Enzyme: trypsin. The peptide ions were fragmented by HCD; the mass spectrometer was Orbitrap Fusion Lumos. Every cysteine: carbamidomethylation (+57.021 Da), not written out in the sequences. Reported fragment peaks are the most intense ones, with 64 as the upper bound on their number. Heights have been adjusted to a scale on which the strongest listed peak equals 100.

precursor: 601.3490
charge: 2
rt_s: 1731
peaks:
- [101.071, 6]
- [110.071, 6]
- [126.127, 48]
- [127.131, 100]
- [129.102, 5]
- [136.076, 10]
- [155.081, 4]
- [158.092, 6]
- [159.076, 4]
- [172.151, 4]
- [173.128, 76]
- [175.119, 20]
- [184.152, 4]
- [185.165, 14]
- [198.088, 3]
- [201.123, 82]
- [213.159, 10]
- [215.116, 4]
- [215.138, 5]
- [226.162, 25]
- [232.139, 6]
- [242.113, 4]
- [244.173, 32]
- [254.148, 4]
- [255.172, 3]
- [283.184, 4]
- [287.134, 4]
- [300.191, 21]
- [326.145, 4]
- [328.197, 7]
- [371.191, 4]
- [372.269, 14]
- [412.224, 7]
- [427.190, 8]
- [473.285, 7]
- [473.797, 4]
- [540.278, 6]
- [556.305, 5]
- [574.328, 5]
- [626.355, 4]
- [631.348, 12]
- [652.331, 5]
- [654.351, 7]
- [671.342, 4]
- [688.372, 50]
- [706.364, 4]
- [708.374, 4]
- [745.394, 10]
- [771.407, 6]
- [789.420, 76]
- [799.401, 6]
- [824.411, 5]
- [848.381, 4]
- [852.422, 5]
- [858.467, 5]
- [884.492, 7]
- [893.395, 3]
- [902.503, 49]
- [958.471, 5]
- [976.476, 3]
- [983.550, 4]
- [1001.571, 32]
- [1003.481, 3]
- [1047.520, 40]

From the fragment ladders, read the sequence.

A neutral mass of 1200.683 Da follows from the precursor at m/z 601.3490 with charge 2+.

y series, read from the C-terminus, starting from water plus a proton (19.018):
y1 175.119: +156.101 = R
y2 232.139: +57.020 = G
y? 473.285: +241.146 = a gap that may be L/I + Q (this step gives no order)
y? 574.328: +101.043 = T
y? 631.348: +57.020 = G
y? 688.372: +57.024 = G
y? 789.420: +101.048 = T
y? 902.503: +113.083 = L/I
y? 1001.571: +99.068 = V
Subtract the last y ion from the whole peptide (MH+): 200.12 = a gap that may be L/I + S, or T + V (this step gives no order)

b-ion series, N-terminus onward, starting at 1.007 (a proton):
b2 201.123: +200.116 = a gap that may be L/I + S, or T + V (this step gives no order)
b3 300.191: +99.068 = V

The steps fix <200.116>VLTGGT<241.146>GR, where a mass stands for residues that they leave open. Leu and Ile weigh the same, so both are written L.

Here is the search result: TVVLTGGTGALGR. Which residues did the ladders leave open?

200.116: TV, 200.116 by calculation
241.146: GAL, 241.143 by calculation
Its calculated mass is 1200.683 Da, and the precursor gives 1200.683.

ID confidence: 0.99
Ion assignments:
* 158.092 = y1-NH3
* 159.076 = internal TG
* 173.128 = a2
* 175.119 = y1
* 185.165 = internal VL-CO
* 201.123 = b2
* 213.159 = internal VL
* 215.116 = y2-NH3
* 215.138 = internal LT
* 232.139 = y2
* 287.134 = internal GTGA
* 300.191 = b3
* 328.197 = y3-NH3
* 473.285 = y5
* 574.328 = y6
* 631.348 = y7
* 671.342 = y8-NH3
* 688.372 = y8
* 771.407 = y9-H2O
* 789.420 = y9
* 884.492 = y10-H2O
* 902.503 = y10
* 1001.571 = y11